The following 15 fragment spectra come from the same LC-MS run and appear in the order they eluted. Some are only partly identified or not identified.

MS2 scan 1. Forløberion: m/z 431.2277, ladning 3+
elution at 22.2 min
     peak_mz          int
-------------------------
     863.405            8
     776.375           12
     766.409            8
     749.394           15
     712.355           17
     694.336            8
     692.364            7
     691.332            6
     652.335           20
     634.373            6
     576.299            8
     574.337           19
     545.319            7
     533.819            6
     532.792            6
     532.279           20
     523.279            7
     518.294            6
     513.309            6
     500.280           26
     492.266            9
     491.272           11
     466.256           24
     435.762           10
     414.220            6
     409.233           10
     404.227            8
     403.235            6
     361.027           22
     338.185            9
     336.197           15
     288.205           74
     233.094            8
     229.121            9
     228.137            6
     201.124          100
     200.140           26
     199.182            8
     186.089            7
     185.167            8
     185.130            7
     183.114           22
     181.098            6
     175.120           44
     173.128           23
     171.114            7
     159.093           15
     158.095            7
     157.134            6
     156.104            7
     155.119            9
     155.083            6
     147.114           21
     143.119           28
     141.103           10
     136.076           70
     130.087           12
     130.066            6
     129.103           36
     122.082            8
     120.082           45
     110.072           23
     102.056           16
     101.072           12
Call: DIEEIM[Oxidation]K[Methyl]DIR
Confidence in the match: 0.40
Alternatives: DIE[Methyl]EIM[Oxidation]KDIR, probability 0.15; DIEE[Methyl]IM[Oxidation]KDIR, probability 0.15; DIEEIM[Oxidation]KD[Methyl]IR, probability 0.10
The doubt is over which residue is modified.
Explained peaks, taking the likeliest candidate: 102.056 -> E immonium | 158.095 -> y1-NH3 | 175.120 -> y1 | 201.124 -> a2 | 229.121 -> b2 | 288.205 -> y2 | 338.185 -> y5-NH3++ | 403.235 -> y3 | 500.280 -> y8-CH4SO++ | 523.279 -> y8-H2O++ | 532.279 -> y8++

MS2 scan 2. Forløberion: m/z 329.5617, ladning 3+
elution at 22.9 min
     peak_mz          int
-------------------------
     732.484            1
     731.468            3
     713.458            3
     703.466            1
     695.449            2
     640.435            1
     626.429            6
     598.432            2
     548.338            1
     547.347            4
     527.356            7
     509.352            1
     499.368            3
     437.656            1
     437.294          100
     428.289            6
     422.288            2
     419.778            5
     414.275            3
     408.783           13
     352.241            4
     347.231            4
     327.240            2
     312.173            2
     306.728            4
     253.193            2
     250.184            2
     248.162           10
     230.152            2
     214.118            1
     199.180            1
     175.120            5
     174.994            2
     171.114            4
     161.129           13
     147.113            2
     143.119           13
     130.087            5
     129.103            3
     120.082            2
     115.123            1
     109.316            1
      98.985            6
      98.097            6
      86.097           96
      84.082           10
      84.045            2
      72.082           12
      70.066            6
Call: K[Methyl]AIISLLSK
Confidence in the match: 0.65
Alternatives: something unlisted, probability 0.35
Explained peaks: 84.082 -> K-NH3 immonium | 86.097 -> L/I immonium | 115.123 -> a1 | 129.103 -> y1-H2O | 130.087 -> y1-NH3 | 147.113 -> y1 | 327.240 -> b3 | 347.231 -> y3 | 509.352 -> b5-H2O | 527.356 -> b5 | 547.347 -> y5 | 640.435 -> b6

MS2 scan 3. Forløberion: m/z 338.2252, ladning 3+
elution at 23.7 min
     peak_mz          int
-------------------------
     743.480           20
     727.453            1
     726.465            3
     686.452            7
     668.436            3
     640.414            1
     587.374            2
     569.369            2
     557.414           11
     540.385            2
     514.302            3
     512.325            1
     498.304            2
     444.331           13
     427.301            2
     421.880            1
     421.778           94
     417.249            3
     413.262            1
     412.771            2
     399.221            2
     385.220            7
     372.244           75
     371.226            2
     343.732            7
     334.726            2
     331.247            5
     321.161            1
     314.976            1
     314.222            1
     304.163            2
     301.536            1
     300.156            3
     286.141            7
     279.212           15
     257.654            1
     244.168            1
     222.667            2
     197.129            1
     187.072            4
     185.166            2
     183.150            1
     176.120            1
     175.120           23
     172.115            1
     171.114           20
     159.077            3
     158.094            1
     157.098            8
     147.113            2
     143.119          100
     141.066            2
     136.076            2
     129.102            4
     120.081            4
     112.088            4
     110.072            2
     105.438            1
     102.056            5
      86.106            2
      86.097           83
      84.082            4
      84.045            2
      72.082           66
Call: GLVGEIIK[Dimethyl]R
Confidence in the match: 0.90
Alternatives: none close
Chemical formula: C46H85N13O12
Mass error: +9.6 ppm
Bond coverage: 7 of 8
Explained peaks: 72.082 -> V immonium | 84.045 -> E-H2O immonium | 86.097 -> L/I immonium | 102.056 -> E immonium | 112.088 -> R-NH3 immonium | 129.102 -> int VG-CO | 143.119 -> a2 | 157.098 -> int VG | 158.094 -> y1-NH3 | 159.077 -> int GE-CO | 171.114 -> b2 | 172.115 -> b2 iso1 | 175.120 -> y1 | 187.072 -> int GE | 222.667 -> y3++ | 279.212 -> y4++ | 286.141 -> int VGE | 300.156 -> int GEI | 314.222 -> y2-NH3 | 331.247 -> y2 | 334.726 -> y5-H2O++ | 343.732 -> y5++ | 372.244 -> y6++ | 412.771 -> y7-H2O++ | 413.262 -> y7-NH3++ | 421.778 -> y7++ | 427.301 -> y3-NH3 | 444.331 -> y3 | 540.385 -> y4-NH3 | 557.414 -> y4 | 686.452 -> y5 | 743.480 -> y6

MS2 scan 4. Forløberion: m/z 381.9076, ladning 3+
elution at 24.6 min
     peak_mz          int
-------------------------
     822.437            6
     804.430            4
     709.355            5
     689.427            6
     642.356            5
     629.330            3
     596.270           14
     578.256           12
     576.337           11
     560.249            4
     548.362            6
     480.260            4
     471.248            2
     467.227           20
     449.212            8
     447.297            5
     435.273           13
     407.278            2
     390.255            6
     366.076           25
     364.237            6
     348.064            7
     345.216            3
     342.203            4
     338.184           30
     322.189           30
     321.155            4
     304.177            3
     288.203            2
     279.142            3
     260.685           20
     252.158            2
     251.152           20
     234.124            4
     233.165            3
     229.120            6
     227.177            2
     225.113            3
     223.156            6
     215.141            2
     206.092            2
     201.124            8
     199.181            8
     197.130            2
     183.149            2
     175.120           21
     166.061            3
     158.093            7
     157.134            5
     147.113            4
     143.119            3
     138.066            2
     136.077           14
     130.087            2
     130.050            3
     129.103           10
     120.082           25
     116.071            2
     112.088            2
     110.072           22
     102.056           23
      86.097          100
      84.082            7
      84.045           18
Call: ILDLIESGK[Dimethyl]K
Confidence in the match: 0.70
Alternatives: something unlisted, probability 0.30
Explained peaks: 84.045 -> E-H2O immonium | 84.082 -> K-NH3 immonium | 86.097 -> L/I immonium | 102.056 -> E immonium | 129.103 -> y1-H2O | 130.087 -> y1-NH3 | 147.113 -> y1 | 199.181 -> a2 | 215.141 -> y4-H2O++ | 227.177 -> b2 | 342.203 -> b3 | 345.216 -> y6++ | 447.297 -> y4 | 471.248 -> int DLIE | 576.337 -> y5 | 689.427 -> y6

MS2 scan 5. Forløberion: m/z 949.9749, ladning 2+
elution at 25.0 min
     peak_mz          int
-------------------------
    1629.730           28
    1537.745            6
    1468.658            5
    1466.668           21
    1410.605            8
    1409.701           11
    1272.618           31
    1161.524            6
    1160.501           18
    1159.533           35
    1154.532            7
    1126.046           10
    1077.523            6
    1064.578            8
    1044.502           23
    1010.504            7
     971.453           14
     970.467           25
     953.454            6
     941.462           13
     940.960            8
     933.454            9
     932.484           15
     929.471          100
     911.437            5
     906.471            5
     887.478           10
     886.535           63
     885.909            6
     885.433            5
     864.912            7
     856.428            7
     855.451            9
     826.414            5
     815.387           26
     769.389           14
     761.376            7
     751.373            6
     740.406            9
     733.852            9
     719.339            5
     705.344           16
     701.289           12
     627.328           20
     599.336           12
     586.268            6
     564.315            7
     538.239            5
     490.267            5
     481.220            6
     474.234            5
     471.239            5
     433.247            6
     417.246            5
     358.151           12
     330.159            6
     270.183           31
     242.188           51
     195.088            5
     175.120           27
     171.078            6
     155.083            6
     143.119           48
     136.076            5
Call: [Carbamidomethyl]-IVYGHLDDPASQEIER
Confidence in the match: 0.80
Alternatives: something unlisted, probability 0.20
Explained peaks: 136.076 -> Y immonium | 143.119 -> a1 | 175.120 -> y1 | 195.088 -> int GH | 242.188 -> a2 | 270.183 -> b2 | 358.151 -> int YGH | 417.246 -> y3 | 433.247 -> b3 | 471.239 -> int YGHL | 490.267 -> b4 | 599.336 -> a5 | 627.328 -> b5 | 705.344 -> y12++ | 733.852 -> y13++ | 740.406 -> b6 | 761.376 -> y6 | 815.387 -> y14++ | 855.451 -> b7 | 864.912 -> y15++ | 929.471 -> y8 | 940.960 -> parent-H2O++ | 941.462 -> parent-NH3++ | 970.467 -> b8 | 1044.502 -> y9 | 1159.533 -> y10 | 1272.618 -> y11 | 1466.668 -> y13 | 1629.730 -> y14

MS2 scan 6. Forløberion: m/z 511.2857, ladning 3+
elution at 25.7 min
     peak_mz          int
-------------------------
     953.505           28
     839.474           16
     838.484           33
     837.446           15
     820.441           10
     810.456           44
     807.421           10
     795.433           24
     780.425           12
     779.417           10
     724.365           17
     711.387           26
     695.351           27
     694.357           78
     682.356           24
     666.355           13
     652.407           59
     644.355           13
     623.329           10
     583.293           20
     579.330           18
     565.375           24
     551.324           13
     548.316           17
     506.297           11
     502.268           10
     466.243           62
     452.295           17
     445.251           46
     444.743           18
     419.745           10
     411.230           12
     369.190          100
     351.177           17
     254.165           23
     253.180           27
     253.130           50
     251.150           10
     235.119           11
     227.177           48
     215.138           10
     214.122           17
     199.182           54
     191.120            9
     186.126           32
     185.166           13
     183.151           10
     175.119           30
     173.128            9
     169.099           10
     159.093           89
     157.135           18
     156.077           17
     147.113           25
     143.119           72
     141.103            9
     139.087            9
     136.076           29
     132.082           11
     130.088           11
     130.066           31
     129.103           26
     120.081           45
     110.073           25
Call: RPDPIDWSLK[Methyl]YK
Confidence in the match: 0.90
Alternatives: none close
Chemical formula: C72H110N18O19
Mass error: +10.3 ppm
Bond coverage: 9 of 11
Explained peaks: 129.103 -> y1-H2O | 130.088 -> y1-NH3 | 136.076 -> Y immonium | 147.113 -> y1 | 159.093 -> W immonium | 254.165 -> b2 | 351.177 -> b3-H2O | 369.190 -> b3 | 411.230 -> y6-NH3++ | 419.745 -> y6++ | 452.295 -> y3 | 466.243 -> b4 | 506.297 -> int SLK[Methyl]Y | 565.375 -> y4 | 579.330 -> b5 | 652.407 -> y5 | 694.357 -> b6 | 838.484 -> y6 | 953.505 -> y7

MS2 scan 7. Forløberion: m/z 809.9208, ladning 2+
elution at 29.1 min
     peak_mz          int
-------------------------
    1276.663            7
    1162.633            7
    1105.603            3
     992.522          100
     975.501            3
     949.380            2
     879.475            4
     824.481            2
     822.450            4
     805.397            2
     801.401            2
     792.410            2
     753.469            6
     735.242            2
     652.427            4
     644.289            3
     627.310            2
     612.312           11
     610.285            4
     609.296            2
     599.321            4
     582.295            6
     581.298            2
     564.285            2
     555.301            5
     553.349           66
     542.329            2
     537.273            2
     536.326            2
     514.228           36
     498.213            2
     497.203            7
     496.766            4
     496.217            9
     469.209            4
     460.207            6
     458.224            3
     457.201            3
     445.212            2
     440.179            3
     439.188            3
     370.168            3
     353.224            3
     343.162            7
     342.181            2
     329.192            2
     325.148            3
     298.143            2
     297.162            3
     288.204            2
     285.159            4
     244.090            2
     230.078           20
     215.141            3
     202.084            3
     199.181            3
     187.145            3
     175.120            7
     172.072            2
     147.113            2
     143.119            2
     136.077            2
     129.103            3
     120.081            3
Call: unassigned

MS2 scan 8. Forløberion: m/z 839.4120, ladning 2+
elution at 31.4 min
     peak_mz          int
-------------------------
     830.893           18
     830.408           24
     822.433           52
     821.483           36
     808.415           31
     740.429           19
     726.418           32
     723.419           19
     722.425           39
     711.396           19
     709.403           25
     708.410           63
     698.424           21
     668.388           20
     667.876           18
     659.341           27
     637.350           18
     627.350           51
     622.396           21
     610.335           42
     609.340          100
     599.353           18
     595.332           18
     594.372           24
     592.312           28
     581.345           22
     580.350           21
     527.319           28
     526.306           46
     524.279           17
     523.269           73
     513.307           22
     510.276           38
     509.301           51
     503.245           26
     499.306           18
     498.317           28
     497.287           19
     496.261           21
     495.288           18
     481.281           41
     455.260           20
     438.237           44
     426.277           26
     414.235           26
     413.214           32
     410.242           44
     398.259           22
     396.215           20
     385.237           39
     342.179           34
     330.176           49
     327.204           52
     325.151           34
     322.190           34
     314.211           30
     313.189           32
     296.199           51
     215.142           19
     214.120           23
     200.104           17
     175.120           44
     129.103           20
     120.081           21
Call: [Formyl]-TFQLDTAVDRPC[Carbamidomethyl]AR
Confidence in the match: 0.30
Alternatives: something unlisted, probability 0.70
Explained peaks: 120.081 -> F immonium | 175.120 -> y1 | 503.245 -> y4 | 523.269 -> y9++ | 659.341 -> y5 | 830.408 -> parent-H2O++ | 830.893 -> parent-NH3++

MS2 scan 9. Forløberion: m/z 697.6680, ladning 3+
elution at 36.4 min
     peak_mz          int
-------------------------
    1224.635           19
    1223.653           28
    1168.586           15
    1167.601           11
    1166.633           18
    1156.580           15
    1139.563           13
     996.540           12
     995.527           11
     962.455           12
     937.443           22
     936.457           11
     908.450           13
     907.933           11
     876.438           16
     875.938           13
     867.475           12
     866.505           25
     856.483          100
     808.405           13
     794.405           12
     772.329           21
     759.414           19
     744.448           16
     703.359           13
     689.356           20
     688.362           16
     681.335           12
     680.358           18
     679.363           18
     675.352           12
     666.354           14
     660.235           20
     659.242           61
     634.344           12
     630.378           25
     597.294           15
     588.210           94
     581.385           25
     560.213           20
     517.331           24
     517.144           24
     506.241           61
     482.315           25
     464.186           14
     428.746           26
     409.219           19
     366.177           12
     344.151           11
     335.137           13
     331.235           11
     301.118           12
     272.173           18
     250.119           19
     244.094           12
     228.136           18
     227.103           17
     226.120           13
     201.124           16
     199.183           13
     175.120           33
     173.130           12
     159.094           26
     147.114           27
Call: HIDC[Trioxidation]AAIYGNEPEIGEALK
Confidence in the match: 0.85
Alternatives: something unlisted, probability 0.15
Chemical formula: C89H139N23O33S
Mass error: +9.3 ppm
Bond coverage: 10 of 18
Explained peaks: 147.114 -> y1 | 331.235 -> y3 | 335.137 -> int YGN | 366.177 -> b3 | 428.746 -> y8++ | 560.213 -> a5 | 588.210 -> b5 | 630.378 -> y6 | 659.242 -> b6 | 759.414 -> y7 | 772.329 -> b7 | 856.483 -> y8 | 1139.563 -> y11-NH3 | 1156.580 -> y11

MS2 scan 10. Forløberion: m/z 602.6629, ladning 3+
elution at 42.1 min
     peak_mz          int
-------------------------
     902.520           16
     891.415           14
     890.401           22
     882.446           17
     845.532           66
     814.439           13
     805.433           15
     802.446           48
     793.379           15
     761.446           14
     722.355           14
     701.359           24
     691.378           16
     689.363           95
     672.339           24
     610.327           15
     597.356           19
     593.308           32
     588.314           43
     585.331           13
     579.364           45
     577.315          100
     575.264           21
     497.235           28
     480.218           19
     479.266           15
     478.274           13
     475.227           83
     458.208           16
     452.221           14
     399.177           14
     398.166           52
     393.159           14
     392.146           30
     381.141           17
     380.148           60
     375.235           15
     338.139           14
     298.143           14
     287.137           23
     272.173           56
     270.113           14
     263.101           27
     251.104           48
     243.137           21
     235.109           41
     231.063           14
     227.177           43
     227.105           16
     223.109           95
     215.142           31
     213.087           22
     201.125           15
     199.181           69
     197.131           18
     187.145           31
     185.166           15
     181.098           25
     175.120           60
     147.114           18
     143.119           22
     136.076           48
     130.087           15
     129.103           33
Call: LLEPEAPGLC[Trioxidation]RPPLPR
Confidence in the match: 0.35
Alternatives: something unlisted, probability 0.65
Explained peaks: 175.120 -> y1 | 199.181 -> a2 | 227.177 -> b2 | 272.173 -> y2 | 577.315 -> y10++ | 579.364 -> y5

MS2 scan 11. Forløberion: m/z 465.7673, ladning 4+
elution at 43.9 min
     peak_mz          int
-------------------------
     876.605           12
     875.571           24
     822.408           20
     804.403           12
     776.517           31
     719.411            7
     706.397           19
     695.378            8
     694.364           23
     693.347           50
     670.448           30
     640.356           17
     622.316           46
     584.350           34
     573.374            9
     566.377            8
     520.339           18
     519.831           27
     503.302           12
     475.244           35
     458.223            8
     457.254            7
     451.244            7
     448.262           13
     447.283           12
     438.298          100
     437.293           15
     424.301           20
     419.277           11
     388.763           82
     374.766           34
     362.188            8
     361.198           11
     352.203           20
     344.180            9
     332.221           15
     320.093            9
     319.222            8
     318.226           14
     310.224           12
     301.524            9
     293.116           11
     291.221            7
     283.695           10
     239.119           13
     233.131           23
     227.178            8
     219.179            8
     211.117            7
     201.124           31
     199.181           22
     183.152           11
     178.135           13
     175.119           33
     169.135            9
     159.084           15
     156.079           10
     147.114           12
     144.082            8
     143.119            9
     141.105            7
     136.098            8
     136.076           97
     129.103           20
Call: RPK[Dimethyl]GVPLVYEAFNWR
Confidence in the match: 0.85
Alternatives: something unlisted, probability 0.15
Chemical formula: C89H134N24O20
Mass error: +10.5 ppm
Bond coverage: 10 of 14
Explained peaks: 136.076 -> Y immonium | 175.119 -> y1 | 283.695 -> b5++ | 293.116 -> int YE | 332.221 -> b6++ | 361.198 -> y2 | 388.763 -> b7++ | 438.298 -> b8++ | 458.223 -> y3-NH3 | 475.244 -> y3 | 519.831 -> b9++ | 566.377 -> b5 | 584.350 -> b10++ | 622.316 -> y4 | 693.347 -> y5 | 776.517 -> b7 | 875.571 -> b8

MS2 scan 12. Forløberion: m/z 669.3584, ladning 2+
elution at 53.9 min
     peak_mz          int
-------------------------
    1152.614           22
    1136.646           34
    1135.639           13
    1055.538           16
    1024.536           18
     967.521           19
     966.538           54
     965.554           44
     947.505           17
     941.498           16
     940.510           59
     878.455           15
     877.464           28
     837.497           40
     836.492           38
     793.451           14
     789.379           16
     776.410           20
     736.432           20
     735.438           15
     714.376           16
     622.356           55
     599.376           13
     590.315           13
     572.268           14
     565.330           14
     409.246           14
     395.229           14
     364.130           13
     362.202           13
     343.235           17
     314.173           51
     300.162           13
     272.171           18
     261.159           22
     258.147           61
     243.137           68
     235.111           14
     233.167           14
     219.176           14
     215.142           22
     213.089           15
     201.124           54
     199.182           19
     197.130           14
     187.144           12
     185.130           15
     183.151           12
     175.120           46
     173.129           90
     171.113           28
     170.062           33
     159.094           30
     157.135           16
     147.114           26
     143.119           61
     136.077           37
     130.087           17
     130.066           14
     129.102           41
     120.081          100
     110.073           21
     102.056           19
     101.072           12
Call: [Formyl]-TLAFTSVDLTNK
Confidence in the match: 0.80
Alternatives: something unlisted, probability 0.20
Explained peaks: 102.056 -> a1 | 120.081 -> F immonium | 129.102 -> y1-H2O | 130.087 -> y1-NH3 | 147.114 -> y1 | 215.142 -> a2 | 243.137 -> b2 | 261.159 -> y2 | 314.173 -> b3 | 362.202 -> y3 | 590.315 -> y5 | 776.410 -> y7 | 877.464 -> y8 | 1024.536 -> y9

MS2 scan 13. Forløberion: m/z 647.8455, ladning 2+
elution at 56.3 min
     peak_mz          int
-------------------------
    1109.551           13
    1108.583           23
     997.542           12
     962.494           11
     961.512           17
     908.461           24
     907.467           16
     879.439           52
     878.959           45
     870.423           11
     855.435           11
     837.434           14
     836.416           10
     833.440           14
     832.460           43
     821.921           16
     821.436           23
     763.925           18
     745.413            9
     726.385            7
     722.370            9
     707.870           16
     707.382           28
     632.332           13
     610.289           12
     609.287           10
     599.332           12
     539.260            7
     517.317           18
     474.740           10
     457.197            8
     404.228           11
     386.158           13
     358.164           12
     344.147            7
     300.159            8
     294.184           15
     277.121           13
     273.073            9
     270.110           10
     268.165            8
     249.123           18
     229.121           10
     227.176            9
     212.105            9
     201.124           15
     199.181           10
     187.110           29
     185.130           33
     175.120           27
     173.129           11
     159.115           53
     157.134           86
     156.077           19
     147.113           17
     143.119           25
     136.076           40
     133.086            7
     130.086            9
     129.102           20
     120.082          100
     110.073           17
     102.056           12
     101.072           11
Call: no peptide assigned

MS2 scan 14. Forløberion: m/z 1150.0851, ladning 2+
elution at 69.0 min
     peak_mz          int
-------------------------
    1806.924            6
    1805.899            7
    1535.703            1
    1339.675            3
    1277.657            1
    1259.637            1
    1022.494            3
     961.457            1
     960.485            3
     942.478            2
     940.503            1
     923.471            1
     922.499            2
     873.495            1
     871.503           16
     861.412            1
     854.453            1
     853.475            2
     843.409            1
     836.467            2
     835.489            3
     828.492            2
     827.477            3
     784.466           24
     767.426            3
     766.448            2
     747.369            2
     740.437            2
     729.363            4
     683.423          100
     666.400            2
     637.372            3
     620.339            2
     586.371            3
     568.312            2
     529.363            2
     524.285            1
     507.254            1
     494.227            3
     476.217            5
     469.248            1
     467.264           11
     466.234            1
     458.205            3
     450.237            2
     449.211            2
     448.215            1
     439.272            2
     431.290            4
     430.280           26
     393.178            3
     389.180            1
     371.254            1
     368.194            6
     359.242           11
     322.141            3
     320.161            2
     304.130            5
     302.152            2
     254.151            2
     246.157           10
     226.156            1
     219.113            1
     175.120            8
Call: SSFATPGVNVGLFC[Trioxidation]STPGVALAR
Confidence in the match: 0.90
Alternatives: none close
Chemical formula: C100H159N27O33S
Mass error: +10.5 ppm
Bond coverage: 15 of 22
Explained peaks: 175.120 -> y1 | 219.113 -> int FA | 246.157 -> y2 | 254.151 -> int PGV | 302.152 -> int FAT-H2O | 304.130 -> b3-H2O | 320.161 -> int FAT | 322.141 -> b3 | 359.242 -> y3 | 368.194 -> int PGVN | 393.178 -> b4 | 430.280 -> y4 | 466.234 -> a5 | 467.264 -> int PGVNV | 476.217 -> b5-H2O | 494.227 -> b5 | 524.285 -> int PGVNVG | 586.371 -> y6 | 666.400 -> y7-NH3 | 683.423 -> y7 | 729.363 -> b8-H2O | 747.369 -> b8 | 784.466 -> y8 | 843.409 -> b9-H2O | 861.412 -> b9 | 871.503 -> y9 | 942.478 -> b10-H2O | 960.485 -> b10 | 1022.494 -> y10 | 1259.637 -> b13-H2O | 1277.657 -> b13 | 1339.675 -> y13

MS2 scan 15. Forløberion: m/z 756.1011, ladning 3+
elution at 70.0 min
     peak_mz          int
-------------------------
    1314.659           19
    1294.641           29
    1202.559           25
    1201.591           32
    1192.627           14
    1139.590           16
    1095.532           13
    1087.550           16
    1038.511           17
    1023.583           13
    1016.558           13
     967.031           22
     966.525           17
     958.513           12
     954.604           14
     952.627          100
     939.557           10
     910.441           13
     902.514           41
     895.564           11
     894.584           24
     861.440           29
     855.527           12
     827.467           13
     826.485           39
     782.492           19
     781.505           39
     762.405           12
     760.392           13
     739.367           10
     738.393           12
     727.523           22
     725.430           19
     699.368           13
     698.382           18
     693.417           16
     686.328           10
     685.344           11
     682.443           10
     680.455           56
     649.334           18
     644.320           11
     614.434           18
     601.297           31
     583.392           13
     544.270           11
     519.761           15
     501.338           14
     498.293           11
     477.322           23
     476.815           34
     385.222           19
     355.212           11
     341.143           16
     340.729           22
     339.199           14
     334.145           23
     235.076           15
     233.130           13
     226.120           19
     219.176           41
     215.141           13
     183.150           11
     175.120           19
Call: YPEDK[Methyl]ITPENLPQILLQLK
Confidence in the match: 0.25
Alternatives: YPE[Methyl]DKITPENLPQILLQLK, probability 0.10; YPED[Methyl]KITPENLPQILLQLK, probability 0.05; something unlisted, probability 0.60
The doubt is over which residue is modified.
Explained peaks, taking the likeliest candidate: 233.130 -> a2 | 476.815 -> y8++ | 501.338 -> y4 | 544.270 -> b9++ | 601.297 -> b10++ | 614.434 -> y5 | 649.334 -> b11-NH3++ | 727.523 -> y6 | 760.392 -> b6 | 861.440 -> b7 | 952.627 -> y8 | 1087.550 -> b9 | 1201.591 -> b10 | 1314.659 -> b11

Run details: Sample source (organism): Homo sapiens. The sample: material: kidney biopsy, formalin-fixed paraffin-embedded; clinical group: focal segmental glomerulosclerosis (children). For digestion, trypsin was used. Recorded with HCD fragmentation (instrument: Q Exactive HF).